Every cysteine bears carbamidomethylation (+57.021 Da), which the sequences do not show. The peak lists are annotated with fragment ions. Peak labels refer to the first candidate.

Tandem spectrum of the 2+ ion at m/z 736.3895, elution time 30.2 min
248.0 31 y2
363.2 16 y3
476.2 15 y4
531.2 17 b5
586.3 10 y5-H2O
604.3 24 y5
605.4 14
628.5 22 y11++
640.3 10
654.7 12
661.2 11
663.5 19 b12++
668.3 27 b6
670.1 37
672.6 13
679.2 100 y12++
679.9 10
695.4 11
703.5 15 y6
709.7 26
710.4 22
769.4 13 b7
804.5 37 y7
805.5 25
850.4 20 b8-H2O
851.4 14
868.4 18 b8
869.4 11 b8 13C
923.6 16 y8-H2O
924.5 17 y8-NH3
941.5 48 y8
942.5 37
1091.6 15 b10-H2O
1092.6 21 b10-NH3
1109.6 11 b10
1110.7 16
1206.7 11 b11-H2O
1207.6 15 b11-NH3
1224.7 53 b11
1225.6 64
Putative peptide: DTSNLHTVKIDTK
Confidence in the match: 99%
Mass error: -2.3 ppm; Explained intensity: 65%; Bond coverage: 10 of 12; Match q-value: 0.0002; Precursor neutral mass: 1470.764 Da

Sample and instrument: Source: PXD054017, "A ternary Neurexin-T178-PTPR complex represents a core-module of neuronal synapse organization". Species listed for the study: Mus musculus and Rattus norvegicus. The sample: material: brain membrane fraction; treatment: affinity purification with anti-NRX1-3; method: Orbitrap Elite, CID top10. Protease for the digest: trypsin. Dissociation method: CID. Fragment masses are of low resolution, good to about 0.5 m/z.